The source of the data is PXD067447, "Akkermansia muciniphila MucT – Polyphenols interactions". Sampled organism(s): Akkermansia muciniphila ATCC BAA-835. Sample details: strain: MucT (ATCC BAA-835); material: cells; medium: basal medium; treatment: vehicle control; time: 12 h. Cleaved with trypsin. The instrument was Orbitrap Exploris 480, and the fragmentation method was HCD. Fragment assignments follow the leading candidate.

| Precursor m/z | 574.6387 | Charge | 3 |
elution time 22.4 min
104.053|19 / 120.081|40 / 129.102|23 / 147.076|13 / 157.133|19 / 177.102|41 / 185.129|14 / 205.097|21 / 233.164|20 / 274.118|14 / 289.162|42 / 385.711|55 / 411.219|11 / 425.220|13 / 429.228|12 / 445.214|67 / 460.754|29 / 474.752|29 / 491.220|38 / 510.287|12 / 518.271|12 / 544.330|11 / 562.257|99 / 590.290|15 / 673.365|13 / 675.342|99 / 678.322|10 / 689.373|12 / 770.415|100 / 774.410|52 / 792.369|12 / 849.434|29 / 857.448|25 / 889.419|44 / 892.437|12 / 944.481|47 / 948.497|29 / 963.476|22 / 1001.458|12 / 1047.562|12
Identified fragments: 104.053 (M immonium), 120.081 (F immonium), 157.133 (internal LA-CO), 185.129 (internal LA), 289.162 (y2), 425.220 (b7++), 474.752 (b8++), 491.220 (y4), 562.257 (y5), 675.342 (y6), 774.410 (y7), 849.434 (b7), 948.497 (b8), 1047.562 (b9)
Potential peptides:
1) MKKNEFAVVLASDNR (fairly confident)
Calculated monoisotopic mass: 1720.8930 Da
Explained intensity: 44%
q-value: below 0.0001
Protein match: Glycosyl transferase family 8 (Amuc_0753, B2UQ54)
Residues: 5-19
Taxon: Akkermansia muciniphila
Residues whose order the peaks leave open: M1-A7, S12-D13, N14-R15
Probably mixed in: GFSSPEQALGR/2 at m/z 574.79, with 205.097 (b2), 673.365 (y6), 770.415 (y7), 857.448 (y8), 944.481 (y9)